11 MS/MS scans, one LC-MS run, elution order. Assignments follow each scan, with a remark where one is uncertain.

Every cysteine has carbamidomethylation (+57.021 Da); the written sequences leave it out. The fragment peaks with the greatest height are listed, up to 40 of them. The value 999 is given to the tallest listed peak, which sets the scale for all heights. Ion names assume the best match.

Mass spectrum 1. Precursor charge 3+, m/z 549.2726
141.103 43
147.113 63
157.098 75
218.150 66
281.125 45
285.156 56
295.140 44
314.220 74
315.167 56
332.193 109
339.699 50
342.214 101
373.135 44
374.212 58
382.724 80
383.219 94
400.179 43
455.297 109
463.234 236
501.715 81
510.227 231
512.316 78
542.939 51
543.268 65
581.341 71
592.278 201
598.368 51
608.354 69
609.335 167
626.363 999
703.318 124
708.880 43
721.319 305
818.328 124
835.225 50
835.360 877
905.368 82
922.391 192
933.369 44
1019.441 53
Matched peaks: y1 +K = 147.113, y2 +A = 218.150, y3 +N = 332.193, y4 +M = 463.234, y5 +E = 592.278, y6 +E = 721.319, y7 +N = 835.360, y8 +S = 922.391, y9 +P = 1019.441, y9^2 = 510.227, b2 +K[GG]V = 342.214, b3 +L = 455.297, b4 +G = 512.316, b5 +N = 626.363, y3-NH3 = 315.167, y7-NH3 = 818.328, y8-NH3 = 905.368, y9-NH3^2 = 501.715, b5-H2O = 608.354, b5-NH3 = 609.335, a2 = 314.220, a5 = 598.368, parent-H2O^3 = 542.939, parent-NH3^3 = 543.268, int. LGN = 285.156, int. NEE = 373.135
Best candidate: K[GG]VLGNPSNEEMNAK as its M+1 isotope (near certain, 99%)
Theoretical neutral mass: 1643.7937 Da; Matched intensity: 84%; Backbone bonds with an ion: 12 of 13; Protein: Myosin light chain 1/3, skeletal muscle isoform (Myl1, P05977); Observed mass: 1644.796 Da (M+1 peak)

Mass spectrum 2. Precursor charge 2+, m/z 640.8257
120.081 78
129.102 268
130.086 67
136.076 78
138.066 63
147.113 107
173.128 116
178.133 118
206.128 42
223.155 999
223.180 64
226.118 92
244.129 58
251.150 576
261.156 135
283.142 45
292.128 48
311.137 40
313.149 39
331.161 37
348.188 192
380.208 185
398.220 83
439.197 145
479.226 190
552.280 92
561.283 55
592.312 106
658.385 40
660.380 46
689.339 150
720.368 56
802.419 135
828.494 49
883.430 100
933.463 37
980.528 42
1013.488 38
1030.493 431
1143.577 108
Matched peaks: y1 +K = 147.113, y2 +N = 261.156, y3 +S = 348.188, y4 +M = 479.226, y5 +I = 592.312, y6 +Q = 720.368, y7 +Y = 883.430, y8 +F = 1030.493, y9 +I = 1143.577, b2 +HI = 251.150, b3 +F = 398.220, b4 +Y = 561.283, b5 +Q = 689.339, b6 +I = 802.419, b7 +M = 933.463, y1-H2O = 129.102, y1-NH3 = 130.086, y2-NH3 = 244.129, y3-NH3 = 331.161, y8-NH3 = 1013.488, b3-H2O = 380.208, a2 = 223.155, int. FY-CO = 283.142, int. YQ = 292.128, int. FY = 311.137, int. FYQ = 439.197, int. IFYQ = 552.280, immonium F = 120.081, immonium Y = 136.076
Best candidate: HIFYQIMSNK (near certain, 99%)
Theoretical neutral mass: 1279.6383 Da; Mass error: -1.2 ppm; Matched intensity: 87%; Backbone bonds with an ion: 9 of 9; Observed mass: 1279.637 Da; Cleavage: one end was not made by the enzyme

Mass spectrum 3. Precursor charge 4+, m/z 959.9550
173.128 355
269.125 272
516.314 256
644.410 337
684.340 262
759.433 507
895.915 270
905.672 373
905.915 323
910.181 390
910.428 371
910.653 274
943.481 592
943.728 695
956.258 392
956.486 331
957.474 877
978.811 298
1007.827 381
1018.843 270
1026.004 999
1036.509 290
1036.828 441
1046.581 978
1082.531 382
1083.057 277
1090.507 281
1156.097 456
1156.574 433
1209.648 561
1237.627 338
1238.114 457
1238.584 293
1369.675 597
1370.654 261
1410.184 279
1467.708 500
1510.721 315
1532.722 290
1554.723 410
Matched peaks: y5 = 516.314, y6 +K = 644.410, y7 +D = 759.433, y10 +SSI = 1046.581, y11 +Y = 1209.648, y12 +C = 1369.675, y13 +Y = 1532.722, y17^2 = 957.474, y18^2 +H = 1026.004, y18^3 = 684.340, y19^2 +I = 1082.531, y20^2 +F = 1156.097, y21^2 +Y = 1237.627, y27^2 = 1510.721, y28^3 +S = 1036.509, a2 = 173.128, int. GPN = 269.125
Best candidate: SLGPNTCSSN[Deamidated]GSSLYFIHGPNLYCYSSIDKLNAAK (long shot, 35%) / SLGPNTCSSNGSSLYFIHGPNLYCYSSIDKLNAAK as its M+1 isotope (long shot, 5%)
Deamidation and a 13C precursor both add about 1 Da.
Observed mass: 3835.791 Da

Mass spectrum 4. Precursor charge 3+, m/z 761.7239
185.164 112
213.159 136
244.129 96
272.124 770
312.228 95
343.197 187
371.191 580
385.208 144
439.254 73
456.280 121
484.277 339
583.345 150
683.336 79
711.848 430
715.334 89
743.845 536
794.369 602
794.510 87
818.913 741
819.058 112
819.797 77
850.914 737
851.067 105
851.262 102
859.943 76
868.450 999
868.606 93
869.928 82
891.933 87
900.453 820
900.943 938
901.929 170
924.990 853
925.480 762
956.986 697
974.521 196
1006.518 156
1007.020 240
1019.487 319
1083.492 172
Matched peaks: y10 = 1083.492, y12^2 +W[Trp->Kynurenin]R = 715.334, y13^2 +G = 743.845, y14^2 +T = 794.369, y15^2 +L = 850.914, y16^2 +V = 900.453, y17^2 +I = 956.986, y18^2 +V = 1006.518, b3 +GDV = 272.124, b4 +V = 371.191, b5 +I = 484.277, b6 +V = 583.345, y16-NH3^2 = 891.933, a3 = 244.129, a4 = 343.197, a5 = 456.280, int. VI-CO = 185.164, int. VI = 213.159, int. VVI = 312.228, y18^2 M+1 = 1007.020
Best candidate: GDVVIVLTGW[Trp->Kynurenin]RP[Oxidation]GSGFTNTMR (long shot, 25%) / GDVVIVLTGW[Trp->Kynurenin]RPGSGFTNTM[Oxidation]R (long shot, 10%)
The site of the modification is ambiguous.
Observed mass: 2282.150 Da

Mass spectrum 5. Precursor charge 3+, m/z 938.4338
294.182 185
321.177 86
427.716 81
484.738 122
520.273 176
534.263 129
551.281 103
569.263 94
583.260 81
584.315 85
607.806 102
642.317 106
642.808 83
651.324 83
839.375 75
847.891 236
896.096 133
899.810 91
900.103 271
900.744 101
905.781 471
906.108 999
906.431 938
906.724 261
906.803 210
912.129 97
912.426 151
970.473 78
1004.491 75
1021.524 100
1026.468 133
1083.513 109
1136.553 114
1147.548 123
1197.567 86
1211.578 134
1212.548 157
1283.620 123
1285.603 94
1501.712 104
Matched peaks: y2 +FK = 294.182, y4 +QE = 551.281, y8 = 1021.524, y9 +D = 1136.553, y10 +F = 1283.620, y10^2 = 642.317, y12 +SM = 1501.712, b6^2 = 321.177, b11^2 = 583.260, b15^2 = 839.375, y4-NH3 = 534.263, y8-NH3 = 1004.491, b9-H3PO4^2 = 427.716, b10-H3PO4^2 = 484.738, b12-H3PO4^2 = 607.806, b13-H3PO4^2 = 651.324, b16-H3PO4^2 = 847.891, b19-H3PO4^2 = 1026.468, b22-H3PO4^2 = 1211.578, parent-H3PO4^3 = 905.781, parent-H3PO4^3 M+1 = 906.108
Best candidate: RRAGAEGSS[Phospho]NVFSMFDQTQIQEFK (toss-up, 60%) / RRAGAEGS[Phospho]SNVFSMFDQTQIQEFK (long shot, 30%)
The site of the modification is ambiguous.
Protein: Myosin regulatory light chain 11 (Myl11, P97457); Observed mass: 2812.280 Da

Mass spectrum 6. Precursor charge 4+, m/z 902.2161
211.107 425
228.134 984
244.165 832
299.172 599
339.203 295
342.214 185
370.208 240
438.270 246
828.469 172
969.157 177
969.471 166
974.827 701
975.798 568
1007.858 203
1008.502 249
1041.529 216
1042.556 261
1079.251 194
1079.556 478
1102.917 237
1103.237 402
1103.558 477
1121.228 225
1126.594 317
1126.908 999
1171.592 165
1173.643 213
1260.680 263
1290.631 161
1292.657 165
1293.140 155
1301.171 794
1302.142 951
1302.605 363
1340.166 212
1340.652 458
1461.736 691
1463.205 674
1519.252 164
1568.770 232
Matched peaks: y2 +PK = 244.165, y6 = 828.469, y9 +MTL = 1173.643, y10 +S = 1260.680, y22^2 = 1301.171, y25^2 +PSH = 1461.736, y25^3 = 974.827, y26^3 +V = 1007.858, y27^3 +T = 1041.529, y29^3 +AL = 1102.917, y30^3 +A = 1126.594, b2 +VQ = 228.134, b3 +A = 299.172, b4 +A = 370.208, b30^3 = 1121.228, y22-NH3^2 = 1292.657, b2-NH3 = 211.107, a4 = 342.214
Best candidate: VQAALTVPSHPYGITLLNCDGHSMTLGWK[GG]VPK as its M+1 isotope (very likely, 90%)
Theoretical neutral mass: 3603.8330 Da; Matched intensity: 48%; Backbone bonds with an ion: 11 of 31; Protein: Myomesin 2 (Myom2, Q14BI5); Observed mass: 3604.835 Da (M+1 peak)

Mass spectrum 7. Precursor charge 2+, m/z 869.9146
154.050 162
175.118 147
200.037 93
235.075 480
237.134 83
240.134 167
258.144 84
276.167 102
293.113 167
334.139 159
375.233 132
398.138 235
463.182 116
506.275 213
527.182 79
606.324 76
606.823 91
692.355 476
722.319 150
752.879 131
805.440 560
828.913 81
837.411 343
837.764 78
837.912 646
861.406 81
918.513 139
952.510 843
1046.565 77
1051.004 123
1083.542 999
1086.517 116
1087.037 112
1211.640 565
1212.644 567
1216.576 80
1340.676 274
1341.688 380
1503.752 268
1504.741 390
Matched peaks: y1 +R = 175.118, y2 +T = 276.167, y3 +V = 375.233, y4 +M = 506.275, y5 +W = 692.355, y6 +L = 805.440, y7 +F = 952.510, y8 +M = 1083.542, y9 +K = 1211.640, y9^2 = 606.324, y10 +E = 1340.676, y11 +Y = 1503.752, b2 +SM[Oxidation] = 235.075, b3 +Y = 398.138, b4 +E = 527.182, b3-CH4SO = 334.139, b4-CH4SO = 463.182, b6-CH4SO = 722.319, parent-CH4SO^2 = 837.411, int. EK-H2O = 240.134, int. EK = 258.144, int. YE = 293.113, y9^2 M+1 = 606.823, parent-CH4SO^2 M+1 = 837.912, y9 M+1 = 1212.644, y10 M+1 = 1341.688
Best candidate: SM[Oxidation]YEKMFLWMVTR as its M+1 isotope (near certain, 99%)
Theoretical neutral mass: 1736.8088 Da; Matched intensity: 83%; Backbone bonds with an ion: 11 of 12; Protein: Myosin-4 (Myh4, Q5SX39); Observed mass: 1737.815 Da (M+1 peak)

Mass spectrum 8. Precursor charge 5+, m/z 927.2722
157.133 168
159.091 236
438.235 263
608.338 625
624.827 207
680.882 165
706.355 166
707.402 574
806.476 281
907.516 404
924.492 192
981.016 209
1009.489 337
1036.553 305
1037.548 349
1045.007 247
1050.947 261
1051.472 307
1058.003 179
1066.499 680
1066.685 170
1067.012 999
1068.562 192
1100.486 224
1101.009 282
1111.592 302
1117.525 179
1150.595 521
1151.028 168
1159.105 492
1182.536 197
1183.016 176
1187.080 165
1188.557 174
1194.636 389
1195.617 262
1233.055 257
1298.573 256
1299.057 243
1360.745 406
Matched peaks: y3 +YQK = 438.235, y5 +GL = 608.338, y6 +V = 707.402, y7 +V = 806.476, y8 +T = 907.516, y9 +E = 1036.553, y10 +N = 1150.595, y12 +PL = 1360.745, y12^2 = 680.882, y16^2 = 1037.548, immonium W = 159.091
Best candidate: VEAHFSLVHYAGTVDYNIAGWLDK[GG]NK[GG]DPLNETVVGLYQK (long shot, 35%)
Observed mass: 4631.325 Da

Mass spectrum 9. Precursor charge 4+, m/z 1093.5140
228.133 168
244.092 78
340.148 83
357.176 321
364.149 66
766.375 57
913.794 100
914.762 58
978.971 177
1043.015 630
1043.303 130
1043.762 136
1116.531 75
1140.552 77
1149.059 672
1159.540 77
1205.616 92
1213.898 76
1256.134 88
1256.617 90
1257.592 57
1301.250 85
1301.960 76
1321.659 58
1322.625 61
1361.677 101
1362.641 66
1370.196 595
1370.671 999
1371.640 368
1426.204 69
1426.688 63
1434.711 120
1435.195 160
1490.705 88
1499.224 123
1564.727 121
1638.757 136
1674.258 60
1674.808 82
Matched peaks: y16^2 = 978.971, y17^2 +K = 1043.015, y19^2 +PD = 1149.059, y19^3 = 766.375, y20^2 +I = 1205.616, y21^2 +T = 1256.134, y22^2 +M = 1321.659, y23^2 +P = 1370.196, y23^3 = 913.794, y24^2 +E = 1434.711, y25^2 +E = 1499.224, y26^2 +M = 1564.727, b2 +LN = 228.133, b3 +E = 357.176, y19-NH3^2 = 1140.552, y23-NH3^2 = 1361.677, y24-NH3^2 = 1426.204, y25-NH3^2 = 1490.705, b3-NH3 = 340.148, int. NE = 244.092, int. YEA = 364.149
Best candidate: LNEIDFYEAFMEEPMTIPDKPNSEEEIVSFVEEHRR as its M+1 isotope (very likely, 90%)
Theoretical neutral mass: 4369.0195 Da; Matched intensity: 58%; Backbone bonds with an ion: 12 of 35; Protein: Calsequestrin-1 (Casq1, O09165); Observed mass: 4370.027 Da (M+1 peak)

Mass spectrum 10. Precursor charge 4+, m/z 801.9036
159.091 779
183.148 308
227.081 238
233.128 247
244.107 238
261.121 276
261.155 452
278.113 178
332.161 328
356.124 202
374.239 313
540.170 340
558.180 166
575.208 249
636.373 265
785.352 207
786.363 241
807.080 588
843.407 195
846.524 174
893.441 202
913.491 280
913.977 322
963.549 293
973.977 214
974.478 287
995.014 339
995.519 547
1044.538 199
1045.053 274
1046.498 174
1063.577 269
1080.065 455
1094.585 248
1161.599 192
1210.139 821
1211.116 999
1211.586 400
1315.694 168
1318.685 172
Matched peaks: y3 +GGK = 261.155, y4 +I = 374.239, y6 +YV = 636.373, y9 +DLV = 963.549, y10 +M = 1094.585, y12 +SH = 1318.685, y17^2 = 913.491, y18^2 +Y = 995.014, y19^2 +V = 1044.538, y20^2 +A = 1080.065, y21^2 +Y = 1161.599, y22^2 +P = 1210.139, y22^3 = 807.080, b2 +WG = 244.107, b5 +ESD = 575.208, b7 +PL = 785.352, b19-H2O^2 = 1046.498, int. PY-CO = 233.128, int. PY = 261.121, int. PYA = 332.161, immonium W = 159.091, b7 M+1 = 786.363, y18^2 M+1 = 995.519
Best candidate: WGESDPLPYAVYGHTVLSHMDLVYVIGGK as its M+1 isotope (near certain, 99%)
Theoretical neutral mass: 3202.5798 Da; Matched intensity: 62%; Backbone bonds with an ion: 14 of 28; Protein: Kelch-like protein 40 (Klhl40, Q9D783); Observed mass: 3203.585 Da (M+1 peak)

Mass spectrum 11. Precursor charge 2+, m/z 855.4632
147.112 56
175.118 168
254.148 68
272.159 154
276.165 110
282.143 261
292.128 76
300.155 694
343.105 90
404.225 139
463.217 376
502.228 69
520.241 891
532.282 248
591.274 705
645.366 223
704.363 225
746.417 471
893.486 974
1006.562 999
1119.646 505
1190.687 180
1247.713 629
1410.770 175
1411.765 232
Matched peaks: y1 +R = 175.118, y2 +T = 276.165, y3 +Q = 404.225, y4 +Q = 532.282, y5 +L = 645.366, y6 +T = 746.417, y7 +F = 893.486, y8 +L = 1006.562, y9 +I = 1119.646, y10 +A = 1190.687, y11 +G = 1247.713, y12 +Y = 1410.770, b3 +[Formyl]-ASL = 300.155, b4 +Y = 463.217, b5 +G = 520.241, b6 +A = 591.274, b7 +I = 704.363, b3-H2O = 282.143, b5-H2O = 502.228, a3 = 272.159, int. YGA = 292.128, y12 M+1 = 1411.765
Best candidate: [Formyl]-ASLYGAILFTLQQTR (very likely, 90%)
Theoretical neutral mass: 1708.9148 Da; Mass error: -1.7 ppm; Matched intensity: 98%; Backbone bonds with an ion: 12 of 14; Protein: Trimeric intracellular cation channel type A (Tmem38a, Q3TMP8); Observed mass: 1708.912 Da

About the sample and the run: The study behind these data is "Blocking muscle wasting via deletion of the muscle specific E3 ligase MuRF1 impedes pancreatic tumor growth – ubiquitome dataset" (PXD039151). Source organism: Mus musculus. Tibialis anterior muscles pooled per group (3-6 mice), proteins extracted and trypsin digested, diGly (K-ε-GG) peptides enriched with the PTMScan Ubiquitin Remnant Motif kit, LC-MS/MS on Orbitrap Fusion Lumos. Sample details: material: tibialis anterior muscle (pooled); extract: diGly (K-ε-GG) ubiquitin remnant peptide enrichment. Digestion enzyme: trypsin. MS instrument: Orbitrap Fusion Lumos | fragmentation: HCD.